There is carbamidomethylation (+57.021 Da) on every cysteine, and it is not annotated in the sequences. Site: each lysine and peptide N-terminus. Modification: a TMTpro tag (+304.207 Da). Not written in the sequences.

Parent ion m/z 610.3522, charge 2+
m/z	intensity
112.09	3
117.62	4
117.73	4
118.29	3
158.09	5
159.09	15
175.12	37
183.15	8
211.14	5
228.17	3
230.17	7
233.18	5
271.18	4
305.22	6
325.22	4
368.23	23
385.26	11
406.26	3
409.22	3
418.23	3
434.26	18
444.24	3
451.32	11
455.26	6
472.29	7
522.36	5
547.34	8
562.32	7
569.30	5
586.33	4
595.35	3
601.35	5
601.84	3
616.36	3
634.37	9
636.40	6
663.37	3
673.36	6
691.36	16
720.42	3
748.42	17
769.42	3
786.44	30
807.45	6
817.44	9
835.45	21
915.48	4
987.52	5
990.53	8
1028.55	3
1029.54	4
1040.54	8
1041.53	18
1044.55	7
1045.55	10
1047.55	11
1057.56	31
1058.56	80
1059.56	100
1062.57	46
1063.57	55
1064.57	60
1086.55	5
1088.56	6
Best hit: ELSNSPLR, probability 99%
Modified residues: only the fixed ones; Calculated mass: 1218.6893 Da; Share of listed intensity explained: 31%; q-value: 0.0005; Protein's organism: Homo sapiens; Observed mass: 1218.690 Da; Order taken from the database: P6-L7
Matched peaks:
112.09	3	immonium R-NH3
117.62	4	?
117.73	4	?
118.29	3	?
158.09	5	y1-NH3+
159.09	15	?
175.12	37	y1+
183.15	8	?
211.14	5	?
228.17	3	?
230.17	7	?
233.18	5	?
271.18	4	y2-NH3+
305.22	6	cleaved tag
325.22	4	?
368.23	23	y3-NH3+
385.26	11	y3+
406.26	3	a1+
409.22	3	?
418.23	3	?
434.26	18	b1+
444.24	3	?
451.32	11	?
455.26	6	y4-NH3+
472.29	7	y4+
522.36	5	?
547.34	8	b2+
562.32	7	?
569.30	5	y5-NH3+
586.33	4	y5+
595.35	3	?
601.35	5	precursor-H2O++
601.84	3	precursor-NH3++
616.36	3	b3-H2O+
634.37	9	b3+
636.40	6	?
663.37	3	?
673.36	6	y6+
691.36	16	?
720.42	3	a4+
748.42	17	b4+
769.42	3	y7-NH3+
786.44	30	y7+
807.45	6	a5+
817.44	9	b5-H2O+
835.45	21	b5+
915.48	4	?
987.52	5	?
990.53	8	?
1028.55	3	b7-NH3+
1029.54	4	?
1040.54	8	?
1041.53	18	?
1044.55	7	?
1045.55	10	?
1047.55	11	?
1057.56	31	?
1058.56	80	?
1059.56	100	?
1062.57	46	?
1063.57	55	?
1064.57	60	?
1086.55	5	?
1088.56	6	?

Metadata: The sample analysed here came from Homo sapiens. Sample details: material: cells. The protein sample was treated with trypsin for digestion. Dissociation method: HCD.